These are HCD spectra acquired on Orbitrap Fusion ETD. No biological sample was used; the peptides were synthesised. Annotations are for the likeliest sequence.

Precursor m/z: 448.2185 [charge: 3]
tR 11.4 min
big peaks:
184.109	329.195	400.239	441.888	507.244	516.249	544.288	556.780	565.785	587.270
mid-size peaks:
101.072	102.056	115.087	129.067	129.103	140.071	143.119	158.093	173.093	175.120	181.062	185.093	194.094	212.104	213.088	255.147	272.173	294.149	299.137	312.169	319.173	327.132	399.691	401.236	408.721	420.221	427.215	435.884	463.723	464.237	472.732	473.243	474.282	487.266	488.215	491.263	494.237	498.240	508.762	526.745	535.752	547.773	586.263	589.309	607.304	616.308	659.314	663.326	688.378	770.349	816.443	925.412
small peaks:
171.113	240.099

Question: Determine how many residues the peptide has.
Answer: 13 residues in total.

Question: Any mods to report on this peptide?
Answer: Yes, modified as follows: cyclisation to pyroglutamate on the N-terminus.

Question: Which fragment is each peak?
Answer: {"y1": 175.120, "y2": 272.173, "y3": 329.195, "y5": 487.266, "y6": 544.288, "y7": 659.314, "y9++": 472.732, "y10++": 516.249, "y11++": 565.785, "y12++": 616.308, "b2": 213.088, "y1-NH3": 158.093, "y2-NH3": 255.147, "y3-NH3": 312.169, "y8-H2O": 770.349, "y9-H2O++": 463.723, "y10-H2O++": 507.244, "y11-H2O++": 556.780, "y12-H2O++": 607.304, "b3-H2O": 294.149, "b9-H2O": 925.412, "a2": 185.093, "int. AG": 129.067, "int. SRED": 488.215, "imm(Q)": 101.072, "imm(E)": 102.056}

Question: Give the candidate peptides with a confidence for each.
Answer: (-17.03)-QTVSREDGSAGPR
Confidence: very strong, 99%
Other candidates: none

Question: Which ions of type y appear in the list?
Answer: y1, y2, y3, y5, y6, y7, y9, y10, y11 and y12.

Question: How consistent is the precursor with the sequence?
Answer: The mass error is +4.7 ppm, as the calculated m/z is 448.2164.

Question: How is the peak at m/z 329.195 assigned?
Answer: m/z 329.195 is due to y3, that is, the last 3 residues (GPR), charge 1+.